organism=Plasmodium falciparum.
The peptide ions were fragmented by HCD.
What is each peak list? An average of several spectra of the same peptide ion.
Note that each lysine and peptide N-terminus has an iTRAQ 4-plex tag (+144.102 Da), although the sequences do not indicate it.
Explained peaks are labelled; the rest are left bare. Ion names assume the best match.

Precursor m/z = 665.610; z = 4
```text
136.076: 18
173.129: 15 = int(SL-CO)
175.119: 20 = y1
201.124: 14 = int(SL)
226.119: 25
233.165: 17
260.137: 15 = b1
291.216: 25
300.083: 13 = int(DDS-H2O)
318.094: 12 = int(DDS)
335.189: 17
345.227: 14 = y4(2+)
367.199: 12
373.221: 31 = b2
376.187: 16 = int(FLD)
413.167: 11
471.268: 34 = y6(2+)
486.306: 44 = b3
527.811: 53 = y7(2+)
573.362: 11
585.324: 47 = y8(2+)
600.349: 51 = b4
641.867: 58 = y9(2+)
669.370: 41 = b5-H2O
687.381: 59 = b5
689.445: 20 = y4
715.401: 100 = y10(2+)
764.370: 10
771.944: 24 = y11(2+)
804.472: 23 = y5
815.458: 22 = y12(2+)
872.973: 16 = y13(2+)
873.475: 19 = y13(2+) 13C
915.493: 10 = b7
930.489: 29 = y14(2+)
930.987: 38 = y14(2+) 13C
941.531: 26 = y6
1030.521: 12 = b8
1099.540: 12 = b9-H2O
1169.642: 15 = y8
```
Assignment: DILNSLDDSLFLDIHDELKR - high, 99%
PTMs: only the fixed ones; Calculated monoisotopic mass: 2658.4108 Da; Intensity explained: 86%; Bonds covered: 17 of 19; Residues the ladder does not order: E17-K19